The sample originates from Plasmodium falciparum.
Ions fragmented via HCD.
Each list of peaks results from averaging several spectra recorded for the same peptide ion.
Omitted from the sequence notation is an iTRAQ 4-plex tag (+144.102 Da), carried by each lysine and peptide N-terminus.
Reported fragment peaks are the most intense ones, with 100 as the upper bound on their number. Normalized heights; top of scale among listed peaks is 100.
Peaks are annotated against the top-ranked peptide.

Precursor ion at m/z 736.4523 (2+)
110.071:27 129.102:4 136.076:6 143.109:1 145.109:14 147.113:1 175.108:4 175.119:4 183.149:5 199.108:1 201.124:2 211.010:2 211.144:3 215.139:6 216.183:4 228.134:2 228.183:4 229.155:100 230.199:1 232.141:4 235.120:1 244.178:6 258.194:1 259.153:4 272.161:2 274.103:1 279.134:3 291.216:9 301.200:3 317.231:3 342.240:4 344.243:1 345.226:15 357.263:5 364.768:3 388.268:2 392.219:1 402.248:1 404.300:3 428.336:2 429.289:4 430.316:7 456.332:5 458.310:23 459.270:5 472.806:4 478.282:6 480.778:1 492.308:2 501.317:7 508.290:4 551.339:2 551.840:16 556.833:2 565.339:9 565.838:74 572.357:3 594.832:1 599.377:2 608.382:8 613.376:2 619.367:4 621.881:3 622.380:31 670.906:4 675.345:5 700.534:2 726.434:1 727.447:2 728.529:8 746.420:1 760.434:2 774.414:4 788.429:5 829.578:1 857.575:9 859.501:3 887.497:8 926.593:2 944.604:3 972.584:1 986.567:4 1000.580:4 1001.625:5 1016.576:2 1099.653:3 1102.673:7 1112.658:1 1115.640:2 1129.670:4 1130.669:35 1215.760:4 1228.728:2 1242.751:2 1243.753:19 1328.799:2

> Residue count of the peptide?
11 residues.

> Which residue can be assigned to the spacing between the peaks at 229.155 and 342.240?
The residue mass of leucine or isoleucine (L/I) is 113.084, which matches the gap of 113.085.

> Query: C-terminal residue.
L/I, leucine or isoleucine.

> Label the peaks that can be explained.
145.109 is cleaved tag, 211.144 is y2-H2O+, 216.183 is a1+, 229.155 is y2+, 244.178 is b1+, 274.103 is internal ESG, 342.240 is y3+, 357.263 is b2+, 402.248 is internal KE, 428.336 is a3+, 429.289 is b5++, 456.332 is b3+, 472.806 is b6++, 492.308 is b7-H2O++, 501.317 is b7++, 556.833 is b8-H2O++, 565.838 is b8++, 613.376 is b9-H2O++, 622.380 is b9++, 670.906 is b10++, 700.534 is a4+, 727.447 is prec-H2O++, 728.529 is b4+, 829.578 is a5+, 857.575 is b5+, 926.593 is b6-H2O+, 944.604 is b6+, 1001.625 is b7+, 1016.576 is y8+, 1102.673 is a8+, 1112.658 is b8-H2O+, 1115.640 is y9+, 1130.669 is b8+, 1215.760 is a9+, 1228.728 is y10+, 1243.753 is b9+

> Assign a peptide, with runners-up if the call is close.
#1 VLVKESGELPL - 99%

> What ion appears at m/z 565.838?
The ion observed at m/z 565.838 is b8++. It represents the first 8 residues (VLVKESGE), charge 2+.